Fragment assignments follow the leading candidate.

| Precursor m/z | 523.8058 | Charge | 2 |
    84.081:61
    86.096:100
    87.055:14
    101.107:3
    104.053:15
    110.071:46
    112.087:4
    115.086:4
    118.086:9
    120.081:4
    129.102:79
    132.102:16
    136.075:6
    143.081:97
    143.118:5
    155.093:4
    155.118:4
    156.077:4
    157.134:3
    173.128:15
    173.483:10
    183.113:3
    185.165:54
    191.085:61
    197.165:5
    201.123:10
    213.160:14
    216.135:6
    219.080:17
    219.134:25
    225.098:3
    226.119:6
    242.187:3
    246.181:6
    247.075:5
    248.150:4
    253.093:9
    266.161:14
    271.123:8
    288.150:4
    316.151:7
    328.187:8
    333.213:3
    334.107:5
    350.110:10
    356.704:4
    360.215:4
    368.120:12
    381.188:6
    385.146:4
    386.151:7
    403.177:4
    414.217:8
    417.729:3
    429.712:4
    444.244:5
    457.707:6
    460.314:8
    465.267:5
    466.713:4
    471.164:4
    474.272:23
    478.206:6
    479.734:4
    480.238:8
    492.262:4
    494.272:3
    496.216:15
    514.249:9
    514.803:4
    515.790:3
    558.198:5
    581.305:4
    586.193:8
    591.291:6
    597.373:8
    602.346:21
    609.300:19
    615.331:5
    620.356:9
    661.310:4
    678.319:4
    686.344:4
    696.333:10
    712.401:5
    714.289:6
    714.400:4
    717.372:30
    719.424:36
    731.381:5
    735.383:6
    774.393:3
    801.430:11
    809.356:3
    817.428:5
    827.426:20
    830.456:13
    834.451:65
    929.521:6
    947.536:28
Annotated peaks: imm(L/I) 86.10; y(7) 834.45; imm(K-NH3) 84.08; a(2) 185.17; y(6) 719.42; y(8) 947.54; y(8)++ 474.27; imm(M) 104.05; b(2) 213.16; b(7) 801.43; y(1) 118.09; b(3) 328.19; b(8) 929.52; y(2) 246.18; y(7)-NH3 817.43; b(8)++ 465.27; b(5) 615.33; precursor-H2O++ 514.80; imm(R-NH3) 112.09; b(6) 714.40; y(6)++ 360.22; int DMR 403.18; imm(K) 101.11; y(7)++ 417.73; y(3) 333.21
Possible peptides:
  VLDMRVSKV (0.99)
Calculated monoisotopic mass: 1045.5954 Da; Precursor error: +1.6 ppm; Intensity explained: 37%; Bond coverage: 7 of 8; Protein: Cleavage and polyadenylation specificity factor subunit 2 (CPSF2, Q9P2I0); Location: 634-642

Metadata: The sample comes from Homo sapiens. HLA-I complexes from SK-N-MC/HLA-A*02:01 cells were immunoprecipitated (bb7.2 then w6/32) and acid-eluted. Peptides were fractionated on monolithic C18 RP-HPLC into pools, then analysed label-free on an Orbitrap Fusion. Conditions of this sample: run type: fraction series; strain: SK-N-MC expressing HLA-A*02:01; material: cells; health: Ewing sarcoma; treatment: interferon gamma; dose: 100 IU/mL; time: 24 h; extract: HLA class I peptides (bb7.2 immunoprecipitation); fraction: 7. Enzyme field: none; sample not digested. The measurements used Orbitrap Fusion as the mass spectrometer and HCD for fragmentation.